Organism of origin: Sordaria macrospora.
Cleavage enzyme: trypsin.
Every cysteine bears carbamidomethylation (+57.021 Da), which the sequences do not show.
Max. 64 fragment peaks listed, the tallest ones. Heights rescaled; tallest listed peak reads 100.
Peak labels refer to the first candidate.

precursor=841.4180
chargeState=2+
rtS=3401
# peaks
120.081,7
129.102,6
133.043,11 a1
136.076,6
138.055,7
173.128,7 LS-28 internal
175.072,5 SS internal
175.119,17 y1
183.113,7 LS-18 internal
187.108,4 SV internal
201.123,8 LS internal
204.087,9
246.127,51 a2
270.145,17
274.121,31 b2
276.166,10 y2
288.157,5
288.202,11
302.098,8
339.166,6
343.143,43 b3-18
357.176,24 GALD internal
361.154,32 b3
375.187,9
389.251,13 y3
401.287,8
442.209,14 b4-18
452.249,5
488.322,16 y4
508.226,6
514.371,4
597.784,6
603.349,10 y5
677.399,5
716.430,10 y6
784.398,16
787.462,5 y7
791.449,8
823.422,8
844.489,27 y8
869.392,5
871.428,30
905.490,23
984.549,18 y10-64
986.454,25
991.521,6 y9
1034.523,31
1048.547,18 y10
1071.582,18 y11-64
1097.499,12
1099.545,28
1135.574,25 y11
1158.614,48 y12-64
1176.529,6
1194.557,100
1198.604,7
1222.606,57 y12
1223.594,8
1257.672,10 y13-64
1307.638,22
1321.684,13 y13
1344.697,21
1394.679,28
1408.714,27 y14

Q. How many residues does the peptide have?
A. It has 16 residues.

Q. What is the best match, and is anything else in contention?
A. CLSVSSGM[+15.9949]GALDVITR (confidence 0.99)

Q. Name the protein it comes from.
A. Cystathionine beta-lyase (SMACR_01824, A0A8S9A3J4), residues 109 to 124.

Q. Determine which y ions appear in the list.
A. y1, y2, y3, y4, y5, y6, y7, y8, y9, y10, y11, y12, y13 and y14.

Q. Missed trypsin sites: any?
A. Zero missed sites.

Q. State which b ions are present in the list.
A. b2 and b3.